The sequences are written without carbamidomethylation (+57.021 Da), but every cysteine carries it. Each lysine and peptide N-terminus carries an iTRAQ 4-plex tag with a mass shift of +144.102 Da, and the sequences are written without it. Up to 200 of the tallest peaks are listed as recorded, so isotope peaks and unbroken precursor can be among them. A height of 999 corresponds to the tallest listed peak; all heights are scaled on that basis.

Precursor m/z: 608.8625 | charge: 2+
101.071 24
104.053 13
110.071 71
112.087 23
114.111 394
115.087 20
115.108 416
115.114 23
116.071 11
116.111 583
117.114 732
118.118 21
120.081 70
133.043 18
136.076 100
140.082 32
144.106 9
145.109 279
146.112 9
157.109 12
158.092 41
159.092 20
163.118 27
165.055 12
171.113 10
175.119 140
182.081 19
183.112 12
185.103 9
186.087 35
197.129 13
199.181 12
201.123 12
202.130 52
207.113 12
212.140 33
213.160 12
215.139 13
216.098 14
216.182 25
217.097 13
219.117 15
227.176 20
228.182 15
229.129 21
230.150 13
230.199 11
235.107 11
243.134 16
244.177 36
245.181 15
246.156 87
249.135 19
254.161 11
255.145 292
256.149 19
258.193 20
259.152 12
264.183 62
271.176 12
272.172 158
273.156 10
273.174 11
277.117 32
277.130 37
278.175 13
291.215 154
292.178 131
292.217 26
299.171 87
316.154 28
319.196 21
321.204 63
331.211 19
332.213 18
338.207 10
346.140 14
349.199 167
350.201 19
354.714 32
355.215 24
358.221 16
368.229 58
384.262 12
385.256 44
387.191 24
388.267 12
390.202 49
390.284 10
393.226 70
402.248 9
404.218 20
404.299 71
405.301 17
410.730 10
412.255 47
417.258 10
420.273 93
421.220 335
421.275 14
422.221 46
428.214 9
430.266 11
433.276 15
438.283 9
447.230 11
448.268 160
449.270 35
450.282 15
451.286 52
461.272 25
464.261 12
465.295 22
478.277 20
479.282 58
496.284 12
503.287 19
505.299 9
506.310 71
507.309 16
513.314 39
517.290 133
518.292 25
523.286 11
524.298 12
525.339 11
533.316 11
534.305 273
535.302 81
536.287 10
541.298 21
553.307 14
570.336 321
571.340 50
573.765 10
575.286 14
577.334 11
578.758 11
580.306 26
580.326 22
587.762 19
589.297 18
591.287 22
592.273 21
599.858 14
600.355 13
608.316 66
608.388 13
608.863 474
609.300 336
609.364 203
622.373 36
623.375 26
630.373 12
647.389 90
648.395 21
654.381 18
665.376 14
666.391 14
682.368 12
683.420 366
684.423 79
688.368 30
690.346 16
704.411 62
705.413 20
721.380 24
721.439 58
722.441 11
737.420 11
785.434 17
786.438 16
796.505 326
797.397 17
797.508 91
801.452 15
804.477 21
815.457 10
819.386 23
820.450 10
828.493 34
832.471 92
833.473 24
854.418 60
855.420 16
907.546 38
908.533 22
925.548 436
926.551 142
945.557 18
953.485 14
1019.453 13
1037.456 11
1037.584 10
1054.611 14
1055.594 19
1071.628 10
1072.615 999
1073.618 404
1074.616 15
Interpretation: FEILGQLPR - 0.99
Elemental formula: C54[13C]3H93N14[15N]O14; Calculated mass: 1215.7097 Da; Matched intensity: 59%; Protein match: Ciliary microtubule inner protein 2A (Cimip2a, Q9D4K5); Residues: 98-106; Protein's organism: Mus musculus; Measured neutral mass: 1215.710 Da; Termini: one end was not made by the enzyme; Order taken from the database: none
Peak annotations: imm Q = 101.071, imm R-NH3 = 112.087, reporter = 114.111, reporter = 115.108, reporter = 115.114, reporter = 116.111, reporter = 117.114, reporter isotope = 118.118, imm F = 120.081, cleaved tag = 145.109, cleaved tag isotope = 146.112, y1-H2O = 157.109, y1-NH3 = 158.092, int. LG = 171.113, y1 = 175.119, int. GQ = 186.087, int. IL-CO = 199.181, int. EI-CO = 215.139, int. IL = 227.176, int. EI = 243.134, y2-H2O = 254.161, y2-NH3 = 255.145, y2-NH3 isotope = 256.149, a1 = 264.183, y2 = 272.172, y2 isotope = 273.174, b1 = 292.178, int. LGQ = 299.171, y3-NH3 = 368.229, y3 = 385.256, a2 = 393.226, int. ILGQ = 412.255, b2 = 421.220, b2 isotope = 422.221, y4-NH3 = 496.284, a3 = 506.310, a3 isotope = 507.309, y4 = 513.314, b3 = 534.305, y5-NH3 = 553.307, y5 = 570.336, y5 isotope = 571.340, precursor-H2O++ = 599.858, precursor-H2O++ isotope = 600.355, precursor++ = 608.863, precursor++ isotope = 609.364, b4 = 647.389, b4 isotope = 648.395, y6-NH3 = 666.391, y6 = 683.420, y6 isotope = 684.423, b5 = 704.411, b5 isotope = 705.413, y7 = 796.505, y7 isotope = 797.508, a6 = 804.477, b6 = 832.471, b6 isotope = 833.473, y8 = 925.548, y8 isotope = 926.551, b7 = 945.557

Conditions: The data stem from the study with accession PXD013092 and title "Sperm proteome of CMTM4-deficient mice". The sample was taken from Mus musculus. The sample: material: sperm; itraq mix: Cmtm4 knockout and wild type. Protease used: trypsin. Tandem mass spectra were obtained on Q Exactive.